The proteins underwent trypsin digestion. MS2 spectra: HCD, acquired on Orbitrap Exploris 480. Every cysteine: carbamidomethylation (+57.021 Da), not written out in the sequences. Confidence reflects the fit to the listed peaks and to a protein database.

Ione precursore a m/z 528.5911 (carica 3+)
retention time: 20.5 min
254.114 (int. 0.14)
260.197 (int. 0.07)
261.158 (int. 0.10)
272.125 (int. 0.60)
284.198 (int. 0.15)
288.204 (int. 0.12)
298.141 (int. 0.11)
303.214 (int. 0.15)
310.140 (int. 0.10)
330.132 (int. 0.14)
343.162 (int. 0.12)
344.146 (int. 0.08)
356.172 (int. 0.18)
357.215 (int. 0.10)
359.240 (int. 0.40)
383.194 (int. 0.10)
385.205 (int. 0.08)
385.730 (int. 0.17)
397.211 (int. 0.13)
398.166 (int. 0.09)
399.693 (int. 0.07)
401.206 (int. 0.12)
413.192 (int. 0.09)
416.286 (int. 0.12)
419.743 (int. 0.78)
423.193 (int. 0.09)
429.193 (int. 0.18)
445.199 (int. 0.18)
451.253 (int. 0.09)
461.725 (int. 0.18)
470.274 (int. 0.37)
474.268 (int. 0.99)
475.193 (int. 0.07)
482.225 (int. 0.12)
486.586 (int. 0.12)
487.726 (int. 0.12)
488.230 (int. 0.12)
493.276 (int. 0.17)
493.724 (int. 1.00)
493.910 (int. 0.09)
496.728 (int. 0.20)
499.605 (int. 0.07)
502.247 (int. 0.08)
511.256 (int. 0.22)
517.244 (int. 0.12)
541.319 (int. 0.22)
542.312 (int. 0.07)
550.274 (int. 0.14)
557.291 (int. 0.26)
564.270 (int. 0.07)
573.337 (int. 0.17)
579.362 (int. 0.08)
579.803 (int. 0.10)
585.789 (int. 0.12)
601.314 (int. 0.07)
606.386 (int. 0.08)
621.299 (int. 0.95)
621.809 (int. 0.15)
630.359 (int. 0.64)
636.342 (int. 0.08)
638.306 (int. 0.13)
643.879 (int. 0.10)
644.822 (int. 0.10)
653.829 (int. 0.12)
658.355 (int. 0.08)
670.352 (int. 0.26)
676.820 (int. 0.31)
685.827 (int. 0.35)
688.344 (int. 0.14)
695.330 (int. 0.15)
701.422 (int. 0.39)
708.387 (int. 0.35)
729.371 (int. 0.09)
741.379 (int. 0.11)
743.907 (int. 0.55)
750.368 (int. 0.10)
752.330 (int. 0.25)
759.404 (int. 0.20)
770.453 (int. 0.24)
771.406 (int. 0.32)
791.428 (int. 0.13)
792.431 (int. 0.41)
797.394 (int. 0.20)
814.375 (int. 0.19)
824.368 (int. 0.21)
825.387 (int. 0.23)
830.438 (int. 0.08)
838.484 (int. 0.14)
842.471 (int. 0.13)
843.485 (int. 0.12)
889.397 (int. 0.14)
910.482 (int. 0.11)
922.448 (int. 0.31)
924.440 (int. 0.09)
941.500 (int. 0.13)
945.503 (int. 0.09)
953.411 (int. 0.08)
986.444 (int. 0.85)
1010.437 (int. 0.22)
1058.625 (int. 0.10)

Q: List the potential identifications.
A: NVEAALPHMPTM(+15.99)EK
Probability correct: 95%
Next best: none close

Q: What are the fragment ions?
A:
254.114: y4-NH3^2
272.125: internal EAA
343.162: b3
423.193: y3
445.199: y7^2
461.725: y8-CH4SO^2
493.724: y8^2
550.274: y9^2
557.291: y5-CH4SO
585.789: y10^2
621.299: y5
653.829: y12-CH4SO^2
676.820: y12-H2O^2
685.827: y12^2
752.330: y6
889.397: y7
922.448: y8-CH4SO
986.444: y8